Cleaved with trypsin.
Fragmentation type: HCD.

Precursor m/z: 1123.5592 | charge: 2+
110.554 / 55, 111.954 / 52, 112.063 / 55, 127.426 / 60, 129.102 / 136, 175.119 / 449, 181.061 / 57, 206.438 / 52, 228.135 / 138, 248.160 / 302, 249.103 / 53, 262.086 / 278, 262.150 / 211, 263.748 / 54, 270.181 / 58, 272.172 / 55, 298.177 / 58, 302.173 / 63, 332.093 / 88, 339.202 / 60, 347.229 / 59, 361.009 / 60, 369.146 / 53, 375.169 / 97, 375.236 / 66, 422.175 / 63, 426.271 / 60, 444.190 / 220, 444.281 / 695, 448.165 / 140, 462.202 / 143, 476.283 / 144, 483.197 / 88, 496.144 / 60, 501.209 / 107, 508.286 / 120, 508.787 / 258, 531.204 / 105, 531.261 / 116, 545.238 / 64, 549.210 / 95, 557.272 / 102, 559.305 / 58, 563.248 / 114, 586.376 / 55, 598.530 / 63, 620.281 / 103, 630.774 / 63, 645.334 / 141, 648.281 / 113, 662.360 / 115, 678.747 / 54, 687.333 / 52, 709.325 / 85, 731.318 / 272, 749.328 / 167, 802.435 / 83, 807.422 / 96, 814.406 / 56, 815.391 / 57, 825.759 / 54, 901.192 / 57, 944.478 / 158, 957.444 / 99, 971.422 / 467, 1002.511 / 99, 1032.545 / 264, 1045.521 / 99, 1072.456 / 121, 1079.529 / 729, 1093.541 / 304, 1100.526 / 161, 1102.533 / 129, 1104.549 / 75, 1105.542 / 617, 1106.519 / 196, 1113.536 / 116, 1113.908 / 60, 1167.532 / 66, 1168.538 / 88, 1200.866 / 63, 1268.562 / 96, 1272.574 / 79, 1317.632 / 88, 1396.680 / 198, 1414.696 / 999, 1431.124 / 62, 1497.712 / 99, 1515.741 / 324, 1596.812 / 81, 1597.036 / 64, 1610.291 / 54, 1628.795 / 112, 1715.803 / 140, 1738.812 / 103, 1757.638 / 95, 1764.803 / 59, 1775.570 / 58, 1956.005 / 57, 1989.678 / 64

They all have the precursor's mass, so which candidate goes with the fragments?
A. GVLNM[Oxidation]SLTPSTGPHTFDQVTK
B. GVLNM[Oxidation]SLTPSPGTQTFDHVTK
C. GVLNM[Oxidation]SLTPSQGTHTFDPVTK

Best fit: C
The b and y ions that match come to 8 for A, 8 for B and 13 for C.

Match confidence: near certain
Assignments: 248.160 -> y2; 347.229 -> y3; 444.281 -> y4; 559.305 -> y5; 807.422 -> y7; 944.478 -> y8; 1045.521 -> y9; 1102.533 -> y10; 1317.632 -> y12; 1414.696 -> y13; 1515.741 -> y14; 270.181 -> b3; 531.261 -> b5; 426.271 -> y4-H2O; 1396.680 -> y13-H2O; 1497.712 -> y14-H2O; 814.406 -> b8-H2O; 815.391 -> b8-NH3; 129.102 -> a2; 298.177 -> internal PVT; 302.173 -> internal SLT; 375.169 -> internal LNM[Oxidation]; 462.202 -> internal LNM[Oxidation]S; 501.209 -> internal HTFD